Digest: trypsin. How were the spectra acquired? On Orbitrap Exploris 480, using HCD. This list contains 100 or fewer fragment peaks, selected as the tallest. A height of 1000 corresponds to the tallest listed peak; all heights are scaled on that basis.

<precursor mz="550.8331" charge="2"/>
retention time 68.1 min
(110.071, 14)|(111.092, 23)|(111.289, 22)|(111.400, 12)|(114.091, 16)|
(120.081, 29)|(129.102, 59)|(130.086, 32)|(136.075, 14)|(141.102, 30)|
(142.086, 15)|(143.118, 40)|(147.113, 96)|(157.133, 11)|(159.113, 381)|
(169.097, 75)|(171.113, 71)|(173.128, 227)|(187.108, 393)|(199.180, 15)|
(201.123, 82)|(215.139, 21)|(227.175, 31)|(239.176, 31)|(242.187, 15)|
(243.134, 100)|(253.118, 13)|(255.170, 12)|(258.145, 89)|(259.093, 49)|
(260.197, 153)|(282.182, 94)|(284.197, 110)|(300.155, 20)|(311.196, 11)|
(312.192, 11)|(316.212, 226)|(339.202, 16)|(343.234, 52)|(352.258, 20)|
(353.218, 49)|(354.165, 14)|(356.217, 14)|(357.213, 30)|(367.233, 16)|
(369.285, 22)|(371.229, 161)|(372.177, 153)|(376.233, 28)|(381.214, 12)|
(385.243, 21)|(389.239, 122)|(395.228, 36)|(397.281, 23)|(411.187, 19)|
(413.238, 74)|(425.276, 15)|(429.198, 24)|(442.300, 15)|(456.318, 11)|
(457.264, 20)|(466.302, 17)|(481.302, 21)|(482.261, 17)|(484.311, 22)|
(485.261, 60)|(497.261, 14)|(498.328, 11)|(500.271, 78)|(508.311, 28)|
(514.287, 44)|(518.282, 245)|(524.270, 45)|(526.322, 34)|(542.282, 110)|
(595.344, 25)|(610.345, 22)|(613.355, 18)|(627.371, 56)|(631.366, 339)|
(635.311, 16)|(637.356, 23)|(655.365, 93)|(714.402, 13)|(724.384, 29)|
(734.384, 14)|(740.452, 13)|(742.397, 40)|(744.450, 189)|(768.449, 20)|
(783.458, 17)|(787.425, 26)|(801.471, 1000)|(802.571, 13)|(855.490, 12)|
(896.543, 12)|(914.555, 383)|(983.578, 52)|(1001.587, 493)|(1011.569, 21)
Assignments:
147.113 y1
260.197 y2
389.239 y3
518.282 y4
631.366 y5
744.450 y6
801.471 y7
914.555 y8
1001.587 y9
187.108 b2
357.213 b4
129.102 y1-18
130.086 y1-17
242.187 y2-18
371.229 y3-18
500.271 y4-18
613.355 y5-18
783.458 y7-18
896.543 y8-18
983.578 y9-18
169.097 b2-18
282.182 b3-18
339.202 b4-18
159.113 a2
143.118 internal LG-28
171.113 internal LG
173.128 internal SL-28
199.180 internal LL-28
201.123 internal SL
215.139 internal LE-28
227.175 internal LL
243.134 internal LE
258.145 internal SLG
259.093 internal EE
284.197 internal LGL
354.165 internal LEE-18
356.217 internal LLE
372.177 internal LEE
397.281 internal LGLL
413.238 internal GLLE
485.261 internal LLEE
Proposed sequence: VSLGLLEELK (prob. 99%)
Molecular formula: C50H89N11O16; Calculated monoisotopic mass: 1099.6489 Da; Share of listed intensity explained: 77%; Backbone bonds with an ion: 9 of 9; Observed mass: 1099.652 Da; Order not fixed by the main ion series: none